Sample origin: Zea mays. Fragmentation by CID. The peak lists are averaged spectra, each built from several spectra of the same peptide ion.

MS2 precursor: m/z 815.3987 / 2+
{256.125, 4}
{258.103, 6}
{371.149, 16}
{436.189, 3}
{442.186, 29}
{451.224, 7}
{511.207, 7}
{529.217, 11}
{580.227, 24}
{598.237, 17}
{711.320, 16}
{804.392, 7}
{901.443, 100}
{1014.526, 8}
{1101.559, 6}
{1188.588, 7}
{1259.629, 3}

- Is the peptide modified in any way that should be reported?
  Yes, the peptide bears acetylation on the N-terminus and carbamidomethylation on C15.

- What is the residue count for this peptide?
  Number of residues: 16.

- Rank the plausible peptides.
  (+42.01)-AAADASSLPPSAITC(+57.02)R
Match confidence: 99%
Also possible: none close

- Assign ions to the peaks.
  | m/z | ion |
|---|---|
| 901.443 | y8 |
| 442.186 | b5 |
| 598.237 | b7-H2O |
| 711.320 | b8-H2O |
| 371.149 | b4 |
| 529.217 | b6 |
| 1014.526 | y9 |
| 451.224 | y8^2+ |
| 804.392 | y7 |
| 511.207 | b6-H2O |
| 1188.588 | y11 |
| 1101.559 | y10 |
| 258.103 | internal-AAD |
| 256.125 | b3 |
| 436.189 | y3 |
| 1259.629 | y12 |

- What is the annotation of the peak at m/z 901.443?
  It is y8 at m/z 901.443: the last 8 residues (PPSAITCR), charge 1+.